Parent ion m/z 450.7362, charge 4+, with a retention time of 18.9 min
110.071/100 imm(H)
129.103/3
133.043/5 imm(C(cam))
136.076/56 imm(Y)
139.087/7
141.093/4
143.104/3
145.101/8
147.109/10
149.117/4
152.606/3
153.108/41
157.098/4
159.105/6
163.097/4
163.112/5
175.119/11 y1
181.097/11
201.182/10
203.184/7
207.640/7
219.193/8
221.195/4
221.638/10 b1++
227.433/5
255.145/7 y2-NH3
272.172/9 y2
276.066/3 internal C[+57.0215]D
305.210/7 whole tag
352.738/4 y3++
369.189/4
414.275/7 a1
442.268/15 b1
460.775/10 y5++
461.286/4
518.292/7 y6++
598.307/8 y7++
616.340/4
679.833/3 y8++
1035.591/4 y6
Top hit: [+304.2054]-HYC[+57.0215]DSEK[+304.2054]PR
Estimated confidence: 99%
Modified residues: an iTRAQ 8-plex tag on the N-terminus, carbamidomethylation on C3 and an iTRAQ 8-plex tag on K7; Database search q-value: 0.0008; Order not fixed by the main ion series: S5-E6

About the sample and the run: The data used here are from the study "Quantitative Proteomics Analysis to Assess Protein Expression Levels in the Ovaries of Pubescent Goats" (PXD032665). Sample species: Capra hircus. The sample: strain: Anhui white goat; material: ovary; itraq mix: prepubertal and pubertal ovaries. Cleaved with trypsin. Data were collected on Q Exactive HF.